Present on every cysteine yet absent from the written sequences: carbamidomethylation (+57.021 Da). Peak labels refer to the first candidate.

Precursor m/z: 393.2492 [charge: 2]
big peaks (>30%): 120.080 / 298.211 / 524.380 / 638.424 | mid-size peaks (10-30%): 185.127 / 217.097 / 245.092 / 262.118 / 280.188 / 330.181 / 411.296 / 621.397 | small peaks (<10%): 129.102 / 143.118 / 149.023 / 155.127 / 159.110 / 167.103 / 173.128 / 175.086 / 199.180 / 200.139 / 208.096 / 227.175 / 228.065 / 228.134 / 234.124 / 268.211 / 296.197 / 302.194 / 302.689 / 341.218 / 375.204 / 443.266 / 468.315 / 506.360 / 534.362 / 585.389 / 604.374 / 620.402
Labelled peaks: 120.080 = immonium F; 185.127 = y1; 199.180 = internal IL-28; 227.175 = internal IL; 468.315 = y4; 621.397 = y6-17; 638.424 = y6
ID: FGILIGR[Label:13C(6)15N(4)], probability 0.90
Modified residues: a heavy SILAC label on R7
Calculated monoisotopic mass: 784.4835 Da
Mass error: +0.5 ppm
Species: Homo sapiens
Order not shown by the fragments: G2-I3, L4-G6

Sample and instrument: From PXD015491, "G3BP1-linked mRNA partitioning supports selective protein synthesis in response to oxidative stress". The sample originates from Homo sapiens. The sample: strain: PC-3; material: cells; extract: streptavidin pull-down of APEX-biotinylated proteins; silac mix: light empty-vector APEX control and heavy APEX-G3BP1. The digest was prepared with trypsin. The instrument was Orbitrap Fusion Lumos, and the fragmentation method was HCD.